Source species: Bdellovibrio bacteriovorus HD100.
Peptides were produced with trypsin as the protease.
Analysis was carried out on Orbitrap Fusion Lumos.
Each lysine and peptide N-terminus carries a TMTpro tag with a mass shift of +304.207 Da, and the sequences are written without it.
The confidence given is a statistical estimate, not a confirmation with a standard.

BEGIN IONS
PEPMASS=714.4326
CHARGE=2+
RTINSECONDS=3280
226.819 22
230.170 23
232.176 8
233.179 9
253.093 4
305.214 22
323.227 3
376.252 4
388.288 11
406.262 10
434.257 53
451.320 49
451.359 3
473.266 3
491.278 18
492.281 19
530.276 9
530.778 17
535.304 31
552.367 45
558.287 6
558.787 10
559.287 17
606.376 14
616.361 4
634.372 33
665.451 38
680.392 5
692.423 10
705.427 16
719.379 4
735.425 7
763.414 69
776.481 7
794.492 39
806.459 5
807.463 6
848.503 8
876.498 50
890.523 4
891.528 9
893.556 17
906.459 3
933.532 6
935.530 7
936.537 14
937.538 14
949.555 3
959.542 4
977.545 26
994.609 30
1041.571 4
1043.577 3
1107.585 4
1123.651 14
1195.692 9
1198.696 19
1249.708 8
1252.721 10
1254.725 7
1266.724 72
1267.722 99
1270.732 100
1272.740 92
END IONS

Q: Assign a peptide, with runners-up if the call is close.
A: ETVELTK
Match confidence: near certain

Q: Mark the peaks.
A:
- y1 +K, 451.320
- y2 +T, 552.367
- y3 +L, 665.451
- y4 +E, 794.492
- y5 +V, 893.556
- y6 +T, 994.609
- b1 +E, 434.257
- b2 +T, 535.304
- b3 +V, 634.372
- b4 +E, 763.414
- b5 +L, 876.498
- b6 +T, 977.545
- y4-H2O, 776.481
- b3-H2O, 616.361
- b6-H2O, 959.542
- a1, 406.262
- a3, 606.376
- a4, 735.425
- a5, 848.503
- a6, 949.555
- precursor-H2O^2, 705.427
- whole tag, 305.214

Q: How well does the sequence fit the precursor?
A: With a calculated m/z of 714.4337, the error comes to -1.5 ppm.

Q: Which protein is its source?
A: Alkyl hydroperoxide reductase, subunit F (ahpF, Q6MK91), residues 462 to 468.

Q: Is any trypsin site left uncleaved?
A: Missed sites: 0.

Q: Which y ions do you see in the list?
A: y1, y2, y3, y4, y5 and y6.